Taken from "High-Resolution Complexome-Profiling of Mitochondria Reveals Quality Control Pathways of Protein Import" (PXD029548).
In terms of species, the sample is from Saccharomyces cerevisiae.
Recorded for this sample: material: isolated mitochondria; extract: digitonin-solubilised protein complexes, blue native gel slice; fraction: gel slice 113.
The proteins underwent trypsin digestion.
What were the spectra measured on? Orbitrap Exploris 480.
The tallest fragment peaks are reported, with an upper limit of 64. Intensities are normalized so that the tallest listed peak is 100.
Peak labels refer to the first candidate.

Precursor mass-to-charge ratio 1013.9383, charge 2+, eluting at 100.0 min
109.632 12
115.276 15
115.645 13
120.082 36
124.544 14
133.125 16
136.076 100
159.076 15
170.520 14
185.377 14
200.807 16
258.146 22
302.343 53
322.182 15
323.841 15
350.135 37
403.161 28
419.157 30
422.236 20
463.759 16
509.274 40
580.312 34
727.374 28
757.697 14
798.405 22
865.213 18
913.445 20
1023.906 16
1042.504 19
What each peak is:
y3+ +FQK	422.236
y4+ +S	509.274
y5+ +A	580.312
y6+ +F	727.374
y7+ +A	798.405
y8+ +D	913.445
y9+ +E	1042.504
b3+ +DAY	350.135
y2-NH3+	258.146
b4-H2O+	419.157
a2+	159.076
imm. F	120.082
imm. Y	136.076
Candidate sequences:
1. DAYSFASNEEDAFASFQK, probability 90%
Mods: none | Formula: C90H123N21O33 | Cleavages seen: 8 of 17 | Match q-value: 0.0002 | From protein: Probable proline--tRNA ligase, mitochondrial (AIM10, P39965) | Protein positions: 165-182 | Species: Saccharomyces cerevisiae | Precursor neutral mass: 2025.862 Da